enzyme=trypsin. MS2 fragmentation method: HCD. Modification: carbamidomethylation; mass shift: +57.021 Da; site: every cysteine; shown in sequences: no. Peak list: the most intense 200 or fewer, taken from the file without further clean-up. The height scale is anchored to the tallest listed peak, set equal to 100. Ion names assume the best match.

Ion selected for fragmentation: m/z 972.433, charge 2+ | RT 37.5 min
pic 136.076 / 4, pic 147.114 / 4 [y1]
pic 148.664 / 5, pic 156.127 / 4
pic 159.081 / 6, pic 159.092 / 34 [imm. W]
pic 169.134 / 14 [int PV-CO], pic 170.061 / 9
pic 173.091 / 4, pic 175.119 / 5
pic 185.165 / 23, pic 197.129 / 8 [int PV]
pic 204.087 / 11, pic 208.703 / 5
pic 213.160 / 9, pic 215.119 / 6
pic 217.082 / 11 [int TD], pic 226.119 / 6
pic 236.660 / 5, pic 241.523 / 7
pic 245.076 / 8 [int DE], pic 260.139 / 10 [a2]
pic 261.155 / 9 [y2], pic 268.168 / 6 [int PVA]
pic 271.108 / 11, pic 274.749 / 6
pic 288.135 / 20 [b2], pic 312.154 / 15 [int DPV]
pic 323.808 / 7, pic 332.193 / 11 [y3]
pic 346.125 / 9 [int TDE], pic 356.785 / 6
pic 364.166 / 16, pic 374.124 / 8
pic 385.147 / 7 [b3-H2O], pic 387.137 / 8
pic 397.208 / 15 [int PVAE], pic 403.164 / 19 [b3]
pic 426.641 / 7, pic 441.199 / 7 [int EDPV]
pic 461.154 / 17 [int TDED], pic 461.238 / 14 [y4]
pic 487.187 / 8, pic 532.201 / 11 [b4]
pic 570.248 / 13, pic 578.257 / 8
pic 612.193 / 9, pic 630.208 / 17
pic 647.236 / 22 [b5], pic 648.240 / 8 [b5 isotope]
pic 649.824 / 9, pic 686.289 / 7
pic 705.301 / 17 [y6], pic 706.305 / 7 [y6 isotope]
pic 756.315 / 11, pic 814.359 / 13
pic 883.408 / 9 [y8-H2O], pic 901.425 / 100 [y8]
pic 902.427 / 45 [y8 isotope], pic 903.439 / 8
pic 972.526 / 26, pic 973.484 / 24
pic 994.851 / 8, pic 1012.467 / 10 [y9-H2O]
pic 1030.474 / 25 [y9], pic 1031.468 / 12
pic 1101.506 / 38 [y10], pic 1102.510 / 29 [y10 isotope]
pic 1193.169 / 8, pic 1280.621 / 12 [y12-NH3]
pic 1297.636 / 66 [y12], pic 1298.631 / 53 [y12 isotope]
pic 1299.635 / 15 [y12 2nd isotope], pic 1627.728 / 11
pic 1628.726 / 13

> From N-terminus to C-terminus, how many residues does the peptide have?
The peptide has 17 residues.

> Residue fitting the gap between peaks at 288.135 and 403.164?
The peaks are 115.029 apart, matching aspartate (D) with residue mass 115.027.

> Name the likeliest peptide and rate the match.
1) WTDEDPVAEPVDEEANK (0.99)

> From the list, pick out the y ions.
y1, y2, y3, y4, y6, y8, y9, y10 and y12.

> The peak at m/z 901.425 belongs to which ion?
mz=901.425; ion=y8; description=the last 8 residues (PVDEEANK), charge 1+